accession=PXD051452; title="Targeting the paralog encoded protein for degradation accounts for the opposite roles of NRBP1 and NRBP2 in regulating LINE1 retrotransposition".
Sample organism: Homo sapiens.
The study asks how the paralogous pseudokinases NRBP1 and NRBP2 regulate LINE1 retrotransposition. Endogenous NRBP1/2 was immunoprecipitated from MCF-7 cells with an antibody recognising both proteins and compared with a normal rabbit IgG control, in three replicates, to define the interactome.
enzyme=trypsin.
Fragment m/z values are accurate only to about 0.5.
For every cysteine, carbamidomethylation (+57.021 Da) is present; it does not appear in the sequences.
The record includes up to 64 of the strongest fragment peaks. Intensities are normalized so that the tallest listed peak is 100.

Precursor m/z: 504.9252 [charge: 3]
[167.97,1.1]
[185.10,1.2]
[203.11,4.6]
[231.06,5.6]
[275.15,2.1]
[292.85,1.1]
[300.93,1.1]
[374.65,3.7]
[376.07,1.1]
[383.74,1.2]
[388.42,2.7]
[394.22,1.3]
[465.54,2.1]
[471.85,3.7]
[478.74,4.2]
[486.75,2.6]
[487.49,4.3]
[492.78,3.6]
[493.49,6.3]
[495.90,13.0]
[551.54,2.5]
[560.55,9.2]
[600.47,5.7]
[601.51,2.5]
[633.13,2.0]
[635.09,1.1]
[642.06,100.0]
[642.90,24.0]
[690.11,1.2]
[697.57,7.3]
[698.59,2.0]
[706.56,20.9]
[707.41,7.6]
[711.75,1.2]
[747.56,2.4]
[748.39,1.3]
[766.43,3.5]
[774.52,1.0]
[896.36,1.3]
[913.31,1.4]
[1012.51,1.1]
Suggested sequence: TEM[Dioxidation]ENEFVLIKK
Match confidence: 90%
Calculated monoisotopic mass: 1511.7541 Da
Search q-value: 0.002
Source protein: Keratin, type II cytoskeletal 8 (KRT8, P05787)
Species: Homo sapiens
Measured neutral mass: 1511.754 Da
Stretches of unproven order: N5-E6
Ion assignments:
642.06: y10++
706.56: y11++
495.90: y8++
560.55: y9++
697.57: y11-H2O++
600.47: y5
231.06: b2
203.11: a2
766.43: b6
388.42: y3
601.51: y5 isotope
551.54: y9-H2O++
747.56: y6
275.15: y2
913.31: b7
748.39: y6 isotope
1012.51: b8